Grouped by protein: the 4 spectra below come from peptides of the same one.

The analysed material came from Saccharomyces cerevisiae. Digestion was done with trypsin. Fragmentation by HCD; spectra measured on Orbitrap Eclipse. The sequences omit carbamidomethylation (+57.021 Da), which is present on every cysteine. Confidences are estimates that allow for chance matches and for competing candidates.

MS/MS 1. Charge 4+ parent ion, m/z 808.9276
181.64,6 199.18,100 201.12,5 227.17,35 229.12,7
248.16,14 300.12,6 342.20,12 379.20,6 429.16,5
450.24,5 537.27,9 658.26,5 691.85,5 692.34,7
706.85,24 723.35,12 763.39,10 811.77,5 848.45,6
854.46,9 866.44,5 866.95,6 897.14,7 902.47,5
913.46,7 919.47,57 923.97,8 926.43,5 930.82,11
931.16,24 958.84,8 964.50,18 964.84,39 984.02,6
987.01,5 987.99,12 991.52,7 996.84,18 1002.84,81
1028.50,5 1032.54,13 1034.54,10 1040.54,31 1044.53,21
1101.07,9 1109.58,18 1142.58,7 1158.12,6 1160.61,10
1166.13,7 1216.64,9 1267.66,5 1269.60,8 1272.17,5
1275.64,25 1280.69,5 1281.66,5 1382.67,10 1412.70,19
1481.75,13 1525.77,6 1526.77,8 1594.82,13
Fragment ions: {"248.16": "y2", "379.20": "y3", "450.24": "y4", "537.27": "y5", "723.35": "y6", "919.47": "y8", "1032.54": "y9", "1160.61": "y10", "1275.64": "y11", "1412.70": "y12", "706.85": "y12++", "1525.77": "y13", "763.39": "y13++", "1109.58": "y19++", "1166.13": "y20++", "1216.64": "y21++", "897.14": "y23+++", "930.82": "y24+++", "964.50": "y25+++", "1002.84": "y26+++", "1040.54": "y27+++", "227.17": "b2", "342.20": "b3", "1382.67": "b12", "691.85": "b12++", "854.46": "b15++", "1101.07": "b19++", "1272.17": "y22-NH3++", "199.18": "a2", "201.12": "int LD-CO", "229.12": "int LD", "692.34": "b12++ iso1", "931.16": "y24+++ iso1", "964.84": "y25+++ iso1", "1526.77": "y13 iso1"}
Proposed sequence: ILDTTEQTLHTELLVIHDQLPVWSAMTK
How sure: 0.99
Alternative assignments: n/a

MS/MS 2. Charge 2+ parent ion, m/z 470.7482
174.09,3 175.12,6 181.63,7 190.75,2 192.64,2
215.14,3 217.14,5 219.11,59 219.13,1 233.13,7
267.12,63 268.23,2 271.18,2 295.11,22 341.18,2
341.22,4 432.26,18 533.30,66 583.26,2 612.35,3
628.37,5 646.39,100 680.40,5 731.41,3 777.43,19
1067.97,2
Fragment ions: {"175.12": "y1", "432.26": "y4", "533.30": "y5", "646.39": "y6", "777.43": "y7", "295.11": "b2", "271.18": "y2-NH3", "628.37": "y6-H2O", "267.12": "a2", "215.14": "int IT"}
Proposed sequence: YMITGSIR
How sure: 0.99
Alternative assignments: n/a

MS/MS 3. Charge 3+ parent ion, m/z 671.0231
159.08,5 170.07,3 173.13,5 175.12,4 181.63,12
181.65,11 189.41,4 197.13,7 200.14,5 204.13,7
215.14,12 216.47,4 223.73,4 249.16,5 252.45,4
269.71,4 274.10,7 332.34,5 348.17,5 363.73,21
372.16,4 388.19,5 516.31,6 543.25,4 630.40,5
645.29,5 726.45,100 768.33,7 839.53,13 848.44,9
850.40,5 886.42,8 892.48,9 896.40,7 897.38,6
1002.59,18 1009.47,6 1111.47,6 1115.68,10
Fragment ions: {"175.12": "y1", "516.31": "y4", "726.45": "y6", "363.73": "y6++", "839.53": "y7", "1002.59": "y8", "1115.68": "y9", "159.08": "b2", "274.10": "b3", "768.33": "b7", "1009.47": "b9"}
Proposed sequence: SADMTYVQLYIPLEVIR
How sure: 0.99
Alternative assignments: n/a

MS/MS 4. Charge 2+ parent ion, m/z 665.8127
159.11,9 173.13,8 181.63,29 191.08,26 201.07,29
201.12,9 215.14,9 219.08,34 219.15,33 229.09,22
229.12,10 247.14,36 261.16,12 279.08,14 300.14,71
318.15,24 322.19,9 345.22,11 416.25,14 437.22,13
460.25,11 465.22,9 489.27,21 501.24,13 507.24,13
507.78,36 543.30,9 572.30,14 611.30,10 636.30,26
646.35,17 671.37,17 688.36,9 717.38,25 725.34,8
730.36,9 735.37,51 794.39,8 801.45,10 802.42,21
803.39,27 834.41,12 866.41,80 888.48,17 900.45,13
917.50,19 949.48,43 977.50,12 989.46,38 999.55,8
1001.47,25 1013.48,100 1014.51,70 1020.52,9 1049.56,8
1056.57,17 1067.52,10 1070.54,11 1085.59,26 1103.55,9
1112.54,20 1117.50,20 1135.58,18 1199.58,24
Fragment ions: {"261.16": "y2", "489.27": "y4", "636.30": "y5", "735.37": "y6", "866.41": "y7", "1013.48": "y8", "507.24": "y8++", "1112.54": "y9", "1199.58": "y10", "219.08": "b2", "318.15": "b3", "465.22": "b4", "572.30": "y5-CH4SO", "671.37": "y6-CH4SO", "802.42": "y7-CH4SO", "949.48": "y8-CH4SO", "1135.58": "y10-CH4SO", "201.07": "b2-H2O", "300.14": "b3-H2O", "191.08": "a2", "437.22": "a4"}
Proposed sequence: MSVFMVM[+15.9949]DLNK
How sure: 0.99
Alternative assignments: n/a

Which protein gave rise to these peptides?
V-type proton ATPase subunit a, Golgi isoform (STV1, P37296).

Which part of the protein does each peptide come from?
SADMTYVQLYIPLEVIR (10-26), MSVFMVMDLNK (35-45), YMITGSIR (238-245), ILDTTEQTLHTELLVIHDQLPVWSAMTK (335-362).

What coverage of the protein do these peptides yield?
They cover 64 of 890 residues (7%).